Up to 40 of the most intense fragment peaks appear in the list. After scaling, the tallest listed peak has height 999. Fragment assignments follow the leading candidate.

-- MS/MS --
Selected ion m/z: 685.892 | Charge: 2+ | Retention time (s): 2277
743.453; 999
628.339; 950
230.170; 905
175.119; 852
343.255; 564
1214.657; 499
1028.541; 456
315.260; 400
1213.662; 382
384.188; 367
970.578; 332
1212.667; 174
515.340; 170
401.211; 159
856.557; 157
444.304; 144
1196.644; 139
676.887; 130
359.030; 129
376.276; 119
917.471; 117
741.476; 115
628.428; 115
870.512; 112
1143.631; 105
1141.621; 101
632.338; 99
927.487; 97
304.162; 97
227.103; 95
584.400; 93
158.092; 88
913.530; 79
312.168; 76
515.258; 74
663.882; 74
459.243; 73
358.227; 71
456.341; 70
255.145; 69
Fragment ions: y1 +R 175.119, y2 +E 304.162, y3 +P 401.211, y4 +N 515.258, y5 +L 628.339, y8 +ALD 927.487, y9 +T 1028.541, b1 +(+229.16)-I 343.255, b2 +T 444.304, b3 +A 515.340, b4 +L 628.428, b5 +D 743.453, b7 +LN 970.578, y1-NH3 158.092, y3-NH3 384.188, a1 315.260, precursor-H2O²⁺ 676.887, internal PE 227.103, whole tag 230.170
Proposed sequence: (+229.16)-ITALDLNPER [99%]
Chemical formula: C57[13C]4H104N15[15N]O19
Calculated monoisotopic mass: 1369.7768 Da
Intensity explained: 71%
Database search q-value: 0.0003
Protein match: Autophagy-related protein 16-1 (Atg16l1, Q8C0J2)
Observed mass: 1369.769 Da

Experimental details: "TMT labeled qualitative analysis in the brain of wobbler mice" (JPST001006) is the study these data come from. Sample organism: Mus musculus. Brain proteins digested, TMT-labelled, pooled, high-pH reversed-phase fractionated; LC-MS/MS on Q Exactive. Recorded for this sample: material: brain; tmt mix: wobbler and wild type; fraction: 12. Enzyme: trypsin. MS instrument: Q Exactive.